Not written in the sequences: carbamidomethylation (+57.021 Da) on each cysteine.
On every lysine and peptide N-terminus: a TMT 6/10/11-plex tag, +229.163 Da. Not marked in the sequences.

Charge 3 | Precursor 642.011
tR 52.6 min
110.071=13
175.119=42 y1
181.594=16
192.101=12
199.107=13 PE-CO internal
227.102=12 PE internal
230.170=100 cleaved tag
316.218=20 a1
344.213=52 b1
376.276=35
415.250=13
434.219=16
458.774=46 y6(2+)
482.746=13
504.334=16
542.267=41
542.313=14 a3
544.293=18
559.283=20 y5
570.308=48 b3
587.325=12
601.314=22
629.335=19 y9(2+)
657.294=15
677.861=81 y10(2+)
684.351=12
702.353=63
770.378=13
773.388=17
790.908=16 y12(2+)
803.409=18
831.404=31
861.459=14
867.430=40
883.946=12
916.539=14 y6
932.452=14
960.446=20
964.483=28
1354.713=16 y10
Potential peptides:
1. NPEPPEDKPASER (99%)
Modifications: only the fixed ones
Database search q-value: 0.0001
Residues the ladder does not order: P2-E3, P5-D7, P9-E12
Another precursor seems to contribute: GQEGTEEPPLDHTER, charge 3, m/z 641.98; its peaks: b2 415.250, y4 542.267, b3 544.293, b4 601.314, y5 657.294, y6 770.378, b6 831.404, y7 867.430, b7 960.446, y8 964.483

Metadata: The material is from Sus scrofa domesticus. The sample: material: lung tissue; tmt mix: control and hydrogen sulfide inhalation lung samples; fraction: fraction 4. The proteins underwent trypsin digestion. The mass spectrometer used was Orbitrap Fusion Lumos, with HCD as the fragmentation method.